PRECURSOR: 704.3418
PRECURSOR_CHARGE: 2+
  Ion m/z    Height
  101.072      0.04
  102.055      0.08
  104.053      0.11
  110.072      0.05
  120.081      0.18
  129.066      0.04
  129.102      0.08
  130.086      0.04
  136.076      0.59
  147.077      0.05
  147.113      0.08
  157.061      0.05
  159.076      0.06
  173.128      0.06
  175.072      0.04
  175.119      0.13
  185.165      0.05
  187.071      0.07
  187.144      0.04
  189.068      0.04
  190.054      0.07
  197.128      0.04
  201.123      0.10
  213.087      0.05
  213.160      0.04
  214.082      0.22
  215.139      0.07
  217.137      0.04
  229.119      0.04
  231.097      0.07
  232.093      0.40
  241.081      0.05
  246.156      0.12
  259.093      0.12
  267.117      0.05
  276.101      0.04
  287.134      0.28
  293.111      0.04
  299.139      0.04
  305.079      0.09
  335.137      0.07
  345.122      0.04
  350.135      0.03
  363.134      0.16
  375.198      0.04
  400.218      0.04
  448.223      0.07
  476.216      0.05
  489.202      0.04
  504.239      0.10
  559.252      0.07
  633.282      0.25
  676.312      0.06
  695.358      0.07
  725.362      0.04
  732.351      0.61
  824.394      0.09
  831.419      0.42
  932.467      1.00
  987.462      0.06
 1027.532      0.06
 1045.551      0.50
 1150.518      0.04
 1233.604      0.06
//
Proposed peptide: SSGMLTVVEEEAR
ID confidence: very strong, 99%
Mods: none
Chemical formula: C57H98N16O23S
Calculated mass: 1406.6711 Da
Precursor error: -1.5 ppm
Matched intensity: 69%
Precursor neutral mass: 1406.669 Da
Stretches of unproven order: none
Peak labels:
* 102.055 = Imm-E
* 104.053 = Imm-M
* 147.077 = a2
* 157.061 = b2-H2O
* 173.128 = int. TV-CO
* 175.072 = b2
* 175.119 = y1
* 187.144 = int. LT-CO
* 189.068 = int. GM
* 197.128 = int. LT-H2O
* 201.123 = int. TV
* 214.082 = b3-H2O
* 215.139 = int. LT
* 229.119 = int. VE
* 231.097 = int. EE-CO
* 232.093 = b3
* 241.081 = int. EE-H2O
* 246.156 = y2
* 259.093 = int. EE
* 276.101 = int. SGM
* 335.137 = a4
* 345.122 = b4-H2O
* 363.134 = b4
* 375.198 = y3
* 448.223 = a5
* 476.216 = b5
* 504.239 = y4
* 559.252 = b6-H2O
* 633.282 = y5
* 732.351 = y6
* 831.419 = y7
* 932.467 = y8
* 1027.532 = y9-H2O
* 1045.551 = y9
* 1233.604 = y11

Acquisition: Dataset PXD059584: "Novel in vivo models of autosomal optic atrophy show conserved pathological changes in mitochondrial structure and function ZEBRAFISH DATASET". Sample organism: Danio rerio. The digestion used trypsin. Instrument: Q Exactive. Processing: isotope clusters collapsed and converted to charge 1; other peaks left as measured.